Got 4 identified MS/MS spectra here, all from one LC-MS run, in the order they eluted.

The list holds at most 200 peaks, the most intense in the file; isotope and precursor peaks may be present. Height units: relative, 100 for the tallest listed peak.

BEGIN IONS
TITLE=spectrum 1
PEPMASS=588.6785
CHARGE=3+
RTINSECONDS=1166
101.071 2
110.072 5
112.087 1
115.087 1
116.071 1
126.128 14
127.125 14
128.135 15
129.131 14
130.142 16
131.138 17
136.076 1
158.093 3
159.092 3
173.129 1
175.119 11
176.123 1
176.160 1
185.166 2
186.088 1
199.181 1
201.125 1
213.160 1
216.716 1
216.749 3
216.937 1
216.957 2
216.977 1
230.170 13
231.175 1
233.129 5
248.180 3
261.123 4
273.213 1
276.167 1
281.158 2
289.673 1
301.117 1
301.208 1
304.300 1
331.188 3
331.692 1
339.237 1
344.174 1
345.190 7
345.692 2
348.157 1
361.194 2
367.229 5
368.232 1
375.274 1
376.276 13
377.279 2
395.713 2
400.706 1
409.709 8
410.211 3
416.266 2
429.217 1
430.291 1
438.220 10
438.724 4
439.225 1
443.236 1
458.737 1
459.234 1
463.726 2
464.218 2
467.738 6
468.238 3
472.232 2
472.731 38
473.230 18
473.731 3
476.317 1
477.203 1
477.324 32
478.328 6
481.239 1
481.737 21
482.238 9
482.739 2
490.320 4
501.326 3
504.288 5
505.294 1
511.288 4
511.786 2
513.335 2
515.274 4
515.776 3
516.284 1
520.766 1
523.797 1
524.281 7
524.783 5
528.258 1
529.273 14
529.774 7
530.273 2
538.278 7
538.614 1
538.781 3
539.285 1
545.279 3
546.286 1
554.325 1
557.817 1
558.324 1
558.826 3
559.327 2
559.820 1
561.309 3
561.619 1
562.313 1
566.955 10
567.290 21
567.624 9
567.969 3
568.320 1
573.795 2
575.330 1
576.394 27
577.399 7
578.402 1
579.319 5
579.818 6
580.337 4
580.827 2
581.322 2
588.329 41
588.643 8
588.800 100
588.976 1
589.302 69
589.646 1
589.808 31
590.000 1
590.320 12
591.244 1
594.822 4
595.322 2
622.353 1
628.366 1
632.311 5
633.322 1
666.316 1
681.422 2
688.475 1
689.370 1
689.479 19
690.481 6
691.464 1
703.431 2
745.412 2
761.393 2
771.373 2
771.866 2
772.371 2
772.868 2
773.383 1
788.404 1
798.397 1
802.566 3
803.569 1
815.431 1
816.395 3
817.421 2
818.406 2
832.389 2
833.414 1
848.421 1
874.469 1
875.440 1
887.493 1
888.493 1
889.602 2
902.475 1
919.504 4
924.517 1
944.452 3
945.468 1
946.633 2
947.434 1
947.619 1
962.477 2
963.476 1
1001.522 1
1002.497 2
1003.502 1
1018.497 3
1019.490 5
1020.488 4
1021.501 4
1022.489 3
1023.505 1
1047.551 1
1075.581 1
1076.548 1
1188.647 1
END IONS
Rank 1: [TMT6plex]-HHGQEGSILVTK[TMT6plex] (secure, 99%)
Formula: C72[13C]8H132N20[15N]2O22
Intensity explained: 44%
From protein: Mannose-1-phosphate guanylyltransferase catalytic subunit beta (Gmppb, A6I329)
Residues: 126-137
Organism: Rattus norvegicus
Order taken from the database: none
Explained peaks:
m/z 376.276: y1+ +K[TMT6plex]
m/z 477.324: y2+ +T
m/z 576.394: y3+ +V
m/z 689.479: y4+ +L
m/z 802.566: y5+ +I
m/z 889.602: y6+ +S
m/z 367.229: b1+ +[TMT6plex]-H
m/z 504.288: b2+ +H
m/z 561.309: b3+ +G
m/z 281.158: b3++
m/z 689.370: b4+ +Q
m/z 345.190: b4++
m/z 818.406: b5+ +E
m/z 409.709: b5++
m/z 875.440: b6+ +G
m/z 438.220: b6++
m/z 962.477: b7+ +S
m/z 481.737: b7++
m/z 538.278: b8++ +I
m/z 1188.647: b9+ +L
m/z 594.822: b9++
m/z 622.353: y10-NH3++
m/z 400.706: b5-H2O++
m/z 429.217: b6-H2O++
m/z 944.452: b7-H2O+
m/z 472.731: b7-H2O++
m/z 529.273: b8-H2O++
m/z 339.237: a1+
m/z 158.093: internal GQ-CO
m/z 173.129: internal SI-CO
m/z 185.166: internal LV-CO
m/z 186.088: internal GQ
m/z 201.125: internal SI
m/z 213.160: internal LV
m/z 101.071: Q immonium
m/z 110.072: H immonium
m/z 230.170: tag ion
m/z 126.128: reporter
m/z 127.125: reporter
m/z 128.135: reporter
m/z 129.131: reporter
m/z 130.142: reporter
m/z 131.138: reporter
m/z 231.175: tag ion iso1
m/z 345.692: b4++ iso1
m/z 368.232: b1+ iso1
m/z 377.279: y1+ iso1
m/z 410.211: b5++ iso1
m/z 438.724: b6++ iso1
m/z 439.225: b6++ iso2
m/z 473.230: b7-H2O++ iso1
m/z 473.731: b7-H2O++ iso2
m/z 478.328: y2+ iso1
m/z 482.238: b7++ iso1
m/z 482.739: b7++ iso2
m/z 505.294: b2+ iso1
m/z 529.774: b8-H2O++ iso1
m/z 530.273: b8-H2O++ iso2
m/z 538.781: b8++ iso1
m/z 539.285: b8++ iso2
m/z 562.313: b3+ iso1
m/z 577.399: y3+ iso1
m/z 578.402: y3+ iso2
m/z 595.322: b9++ iso1
m/z 690.481: y4+ iso1
m/z 803.569: y5+ iso1
m/z 963.476: b7+ iso1
Further peaks fit a co-eluting peptide: [TMT6plex]-TVAPM[Oxidation]PPAQDHK[TMT6plex] (3+, m/z 589.33): b3+ 501.326, y2+ 513.335, y3+ 628.366, b5+ 745.412, y6+ 924.517

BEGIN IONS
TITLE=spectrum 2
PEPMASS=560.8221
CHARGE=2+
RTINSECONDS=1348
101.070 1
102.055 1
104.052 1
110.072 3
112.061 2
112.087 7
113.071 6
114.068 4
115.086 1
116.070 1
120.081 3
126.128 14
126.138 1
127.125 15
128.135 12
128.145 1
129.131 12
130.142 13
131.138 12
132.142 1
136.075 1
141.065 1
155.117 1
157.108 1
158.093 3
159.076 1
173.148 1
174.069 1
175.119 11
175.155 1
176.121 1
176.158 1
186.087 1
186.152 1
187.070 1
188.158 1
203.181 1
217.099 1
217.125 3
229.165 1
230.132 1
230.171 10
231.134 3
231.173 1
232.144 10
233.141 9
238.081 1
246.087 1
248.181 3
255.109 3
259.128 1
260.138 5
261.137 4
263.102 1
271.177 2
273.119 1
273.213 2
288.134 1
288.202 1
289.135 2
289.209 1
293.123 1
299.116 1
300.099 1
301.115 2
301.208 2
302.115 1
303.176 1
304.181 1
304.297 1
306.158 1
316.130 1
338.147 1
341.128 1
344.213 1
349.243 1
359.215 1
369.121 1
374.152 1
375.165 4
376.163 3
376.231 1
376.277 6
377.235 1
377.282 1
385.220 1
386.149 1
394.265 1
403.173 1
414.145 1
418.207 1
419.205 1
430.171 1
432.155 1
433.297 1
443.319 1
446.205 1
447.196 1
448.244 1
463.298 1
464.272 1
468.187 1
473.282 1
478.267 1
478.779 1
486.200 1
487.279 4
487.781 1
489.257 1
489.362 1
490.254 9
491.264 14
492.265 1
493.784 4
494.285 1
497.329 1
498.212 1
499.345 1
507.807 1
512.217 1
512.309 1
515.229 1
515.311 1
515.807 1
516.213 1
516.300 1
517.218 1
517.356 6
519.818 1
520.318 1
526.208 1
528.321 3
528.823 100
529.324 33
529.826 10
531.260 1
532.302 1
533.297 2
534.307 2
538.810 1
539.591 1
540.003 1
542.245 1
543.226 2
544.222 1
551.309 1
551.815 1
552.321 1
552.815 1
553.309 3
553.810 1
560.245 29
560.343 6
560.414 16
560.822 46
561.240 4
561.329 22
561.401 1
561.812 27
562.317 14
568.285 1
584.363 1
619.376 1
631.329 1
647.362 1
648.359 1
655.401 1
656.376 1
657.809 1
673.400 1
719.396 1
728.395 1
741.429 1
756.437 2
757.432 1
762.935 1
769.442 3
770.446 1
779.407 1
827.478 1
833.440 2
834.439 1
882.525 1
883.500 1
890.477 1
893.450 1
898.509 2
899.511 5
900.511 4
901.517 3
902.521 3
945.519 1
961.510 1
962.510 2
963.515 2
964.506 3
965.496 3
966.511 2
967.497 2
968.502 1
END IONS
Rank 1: [TMT6plex]-AM[Oxidation]LSANIR (probable, 90%)
Formula: C44[13C]4H86N13[15N]O14S
Intensity explained: 52%
From protein: Clathrin heavy chain 1 (Cltc, P11442)
Residues: 669-676
Organism: Rattus norvegicus
Order taken from the database: L3-S4
Explained peaks:
m/z 175.119: y1+ +R
m/z 288.202: y2+ +I
m/z 473.282: y4+ +AN
m/z 673.400: y6+ +LS
m/z 301.208: b1+ +[TMT6plex]-A
m/z 448.244: b2+ +M[Oxidation]
m/z 648.359: b4+ +LS
m/z 719.396: b5+ +A
m/z 833.440: b6+ +N
m/z 157.108: y1-H2O+
m/z 158.093: y1-NH3+
m/z 271.177: y2-NH3+
m/z 385.220: y3-NH3+
m/z 656.376: y6-NH3+
m/z 756.437: y7-CH4SO+
m/z 497.329: b3-CH4SO+
m/z 584.363: b4-CH4SO+
m/z 655.401: b5-CH4SO+
m/z 769.442: b6-CH4SO+
m/z 882.525: b7-CH4SO+
m/z 273.213: a1+
m/z 528.823: prec-CH4SO++
m/z 551.815: prec-H2O++
m/z 560.822: prec++
m/z 104.052: M immonium
m/z 112.087: R-NH3 immonium
m/z 230.171: tag ion
m/z 126.128: reporter
m/z 127.125: reporter
m/z 128.135: reporter
m/z 129.131: reporter
m/z 130.142: reporter
m/z 131.138: reporter
m/z 132.142: reporter iso1
m/z 176.121: y1+ iso1
m/z 231.173: tag ion iso1
m/z 529.324: prec-CH4SO++ iso1
m/z 529.826: prec-CH4SO++ iso2
m/z 552.321: prec-H2O++ iso1
m/z 561.329: prec++ iso1
m/z 770.446: b6-CH4SO+ iso1
m/z 834.439: b6+ iso1

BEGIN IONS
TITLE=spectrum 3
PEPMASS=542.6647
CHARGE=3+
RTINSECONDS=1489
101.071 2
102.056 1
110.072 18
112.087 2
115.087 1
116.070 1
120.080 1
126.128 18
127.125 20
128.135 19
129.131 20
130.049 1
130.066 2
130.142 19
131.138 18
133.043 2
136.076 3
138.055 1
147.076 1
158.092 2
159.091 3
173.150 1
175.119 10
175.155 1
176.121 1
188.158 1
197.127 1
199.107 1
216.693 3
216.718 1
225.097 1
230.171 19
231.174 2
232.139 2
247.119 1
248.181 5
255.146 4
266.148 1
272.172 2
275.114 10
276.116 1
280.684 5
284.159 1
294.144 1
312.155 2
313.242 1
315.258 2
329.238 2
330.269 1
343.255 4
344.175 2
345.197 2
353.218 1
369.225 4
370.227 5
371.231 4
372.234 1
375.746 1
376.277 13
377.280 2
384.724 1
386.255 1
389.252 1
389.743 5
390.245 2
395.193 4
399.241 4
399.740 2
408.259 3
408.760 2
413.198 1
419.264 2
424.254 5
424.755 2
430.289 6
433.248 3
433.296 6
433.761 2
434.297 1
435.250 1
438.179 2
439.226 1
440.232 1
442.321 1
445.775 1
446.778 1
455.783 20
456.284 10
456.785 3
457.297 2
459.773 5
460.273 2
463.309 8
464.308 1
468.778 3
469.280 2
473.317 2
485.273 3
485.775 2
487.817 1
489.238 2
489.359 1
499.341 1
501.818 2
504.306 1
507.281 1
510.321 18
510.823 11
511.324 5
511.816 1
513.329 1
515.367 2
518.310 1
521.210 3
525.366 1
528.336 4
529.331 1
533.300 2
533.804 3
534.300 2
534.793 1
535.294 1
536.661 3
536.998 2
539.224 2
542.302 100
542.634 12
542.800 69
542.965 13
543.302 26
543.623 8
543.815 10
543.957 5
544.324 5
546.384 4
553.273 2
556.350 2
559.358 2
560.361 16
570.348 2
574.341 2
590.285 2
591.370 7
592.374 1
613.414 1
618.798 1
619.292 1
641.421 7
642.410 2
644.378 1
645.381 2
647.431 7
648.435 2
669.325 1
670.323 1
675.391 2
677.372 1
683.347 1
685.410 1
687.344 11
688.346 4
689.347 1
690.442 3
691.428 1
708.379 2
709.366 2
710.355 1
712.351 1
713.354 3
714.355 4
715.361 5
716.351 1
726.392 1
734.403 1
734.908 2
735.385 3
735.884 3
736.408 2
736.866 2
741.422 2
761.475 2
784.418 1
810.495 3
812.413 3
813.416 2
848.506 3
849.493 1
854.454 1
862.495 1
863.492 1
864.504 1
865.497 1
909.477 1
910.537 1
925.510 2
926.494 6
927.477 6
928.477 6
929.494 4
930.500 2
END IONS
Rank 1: [TMT6plex]-VQALHSAVQSK[TMT6plex] (secure, 99%)
Formula: C66[13C]8H126N18[15N]2O20
Intensity explained: 30%
From protein: Calpain-7 (Capn7, Q499T5)
Residues: 64-74
Organism: Rattus norvegicus
Order taken from the database: none
Explained peaks:
m/z 376.277: y1+ +K[TMT6plex]
m/z 463.309: y2+ +S
m/z 591.370: y3+ +Q
m/z 690.442: y4+ +V
m/z 761.475: y5+ +A
m/z 848.506: y6+ +S
m/z 329.238: b1+ +[TMT6plex]-V
m/z 457.297: b2+ +Q
m/z 528.336: b3+ +A
m/z 641.421: b4+ +L
m/z 389.743: b5++ +H
m/z 468.778: b7++ +SA
m/z 518.310: b8++ +V
m/z 574.341: y3-NH3+
m/z 510.321: b3-H2O+
m/z 424.254: b6-H2O++
m/z 459.773: b7-H2O++
m/z 536.661: prec-H2O+++
m/z 101.071: Q immonium
m/z 110.072: H immonium
m/z 230.171: tag ion
m/z 126.128: reporter
m/z 127.125: reporter
m/z 128.135: reporter
m/z 129.131: reporter
m/z 130.142: reporter
m/z 131.138: reporter
m/z 231.174: tag ion iso1
m/z 377.280: y1+ iso1
m/z 390.245: b5++ iso1
m/z 424.755: b6-H2O++ iso1
m/z 460.273: b7-H2O++ iso1
m/z 464.308: y2+ iso1
m/z 469.280: b7++ iso1
m/z 511.324: b3-H2O+ iso1
m/z 536.998: prec-H2O+++ iso1
m/z 592.374: y3+ iso1

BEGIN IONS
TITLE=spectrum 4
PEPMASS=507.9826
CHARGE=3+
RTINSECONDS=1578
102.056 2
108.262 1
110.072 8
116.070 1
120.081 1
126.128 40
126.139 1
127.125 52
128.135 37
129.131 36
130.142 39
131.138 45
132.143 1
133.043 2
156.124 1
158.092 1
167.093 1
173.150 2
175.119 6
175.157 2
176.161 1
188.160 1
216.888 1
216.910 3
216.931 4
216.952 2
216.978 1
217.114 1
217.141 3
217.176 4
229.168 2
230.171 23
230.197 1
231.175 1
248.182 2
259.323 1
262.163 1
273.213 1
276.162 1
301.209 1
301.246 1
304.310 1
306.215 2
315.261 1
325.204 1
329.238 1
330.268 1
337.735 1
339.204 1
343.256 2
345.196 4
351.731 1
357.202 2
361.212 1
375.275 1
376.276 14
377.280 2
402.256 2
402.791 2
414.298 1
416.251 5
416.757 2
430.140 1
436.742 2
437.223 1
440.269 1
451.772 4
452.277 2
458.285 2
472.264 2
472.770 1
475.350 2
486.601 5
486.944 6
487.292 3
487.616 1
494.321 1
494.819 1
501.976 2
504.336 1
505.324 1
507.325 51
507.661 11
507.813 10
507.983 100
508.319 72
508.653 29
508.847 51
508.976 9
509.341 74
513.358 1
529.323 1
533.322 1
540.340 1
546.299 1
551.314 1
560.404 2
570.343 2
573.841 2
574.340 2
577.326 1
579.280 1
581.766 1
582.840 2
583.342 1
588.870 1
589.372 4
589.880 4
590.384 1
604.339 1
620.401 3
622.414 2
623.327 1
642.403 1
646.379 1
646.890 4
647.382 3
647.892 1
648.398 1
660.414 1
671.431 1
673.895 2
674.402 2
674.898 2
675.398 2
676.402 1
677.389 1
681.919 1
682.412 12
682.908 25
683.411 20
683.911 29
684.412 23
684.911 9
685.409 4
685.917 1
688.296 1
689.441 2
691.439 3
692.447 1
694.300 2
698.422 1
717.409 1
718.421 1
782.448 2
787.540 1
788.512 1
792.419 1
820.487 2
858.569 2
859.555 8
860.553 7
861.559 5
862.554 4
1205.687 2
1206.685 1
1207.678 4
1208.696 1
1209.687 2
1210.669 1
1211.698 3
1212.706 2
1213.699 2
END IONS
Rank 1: [TMT6plex]-DK[TMT6plex]EALMK[TMT6plex] (probable, 90%)
Formula: C59[13C]12H123N12[15N]3O18S
Intensity explained: 49%
From protein: Myb-binding protein 1A (Mybbp1a, O35821)
Residues: 150-156
Organism: Rattus norvegicus
Order taken from the database: L5-M6
Explained peaks:
m/z 376.276: y1+ +K[TMT6plex]
m/z 620.401: y3+ +LM
m/z 691.439: y4+ +A
m/z 820.487: y5+ +E
m/z 589.372: y6++ +K[TMT6plex]
m/z 345.196: b1+ +[TMT6plex]-D
m/z 351.731: b2++ +K[TMT6plex]
m/z 416.251: b3++ +E
m/z 451.772: b4++ +A
m/z 573.841: b6++ +LM
m/z 501.976: prec-H2O+++
m/z 507.983: prec+++
m/z 102.056: E immonium
m/z 230.171: tag ion
m/z 126.128: reporter
m/z 127.125: reporter
m/z 128.135: reporter
m/z 129.131: reporter
m/z 130.142: reporter
m/z 131.138: reporter
m/z 132.143: reporter iso1
m/z 231.175: tag ion iso1
m/z 377.280: y1+ iso1
m/z 416.757: b3++ iso1
m/z 452.277: b4++ iso1
m/z 508.319: prec+++ iso1
m/z 508.653: prec+++ iso2
m/z 574.340: b6++ iso1
m/z 692.447: y4+ iso1

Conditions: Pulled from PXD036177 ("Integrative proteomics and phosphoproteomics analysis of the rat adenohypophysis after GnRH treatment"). Sample: Rattus norvegicus. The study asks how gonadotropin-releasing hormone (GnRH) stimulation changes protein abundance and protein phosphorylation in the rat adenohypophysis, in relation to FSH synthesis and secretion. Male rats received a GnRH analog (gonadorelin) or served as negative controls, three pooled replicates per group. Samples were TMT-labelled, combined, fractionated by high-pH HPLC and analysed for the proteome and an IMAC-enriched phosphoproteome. Conditions of this sample: material: adenohypophysis; multiplexed conditions: negative control and GnRH (gonadorelin) treated. Proteins were proteolysed with trypsin. Setup: Q Exactive HF, HCD.